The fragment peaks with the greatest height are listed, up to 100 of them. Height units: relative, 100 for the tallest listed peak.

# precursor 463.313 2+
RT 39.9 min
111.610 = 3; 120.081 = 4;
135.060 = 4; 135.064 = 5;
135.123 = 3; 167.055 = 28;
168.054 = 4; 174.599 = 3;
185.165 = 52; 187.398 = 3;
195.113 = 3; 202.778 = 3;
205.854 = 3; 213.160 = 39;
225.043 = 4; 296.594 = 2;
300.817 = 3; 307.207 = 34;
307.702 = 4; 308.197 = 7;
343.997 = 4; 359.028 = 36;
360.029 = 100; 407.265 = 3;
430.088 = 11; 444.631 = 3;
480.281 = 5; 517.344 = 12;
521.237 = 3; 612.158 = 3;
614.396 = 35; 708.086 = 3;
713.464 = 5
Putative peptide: IVVPPLPGK(+6)
Match probability: 99%
PTMs: a heavy SILAC label on K9; Elemental formula: C39[13C]6H78N10O10; Calculated monoisotopic mass: 924.6104 Da; Share of listed intensity explained: 45%; Backbone bonds with an ion: 4 of 8; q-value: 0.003; Measured neutral mass: 924.611 Da; Order not shown by the fragments: I1-V2, P5-L6, P7-K9
Marked peaks: {"307.207": "y3", "517.344": "y5", "614.396": "y6", "307.702": "y6(2+)", "713.464": "y7", "213.160": "b2", "135.123": "y1-18", "185.165": "a2", "195.113": "int PP", "308.197": "int PPL", "407.265": "int VPPL"}

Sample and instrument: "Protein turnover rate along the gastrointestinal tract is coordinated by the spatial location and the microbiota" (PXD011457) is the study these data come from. The biological source of the sample is Mus musculus. The sample: treatment: germ-free. The peptides come from proteins digested with trypsin. Method used for fragmentation: HCD.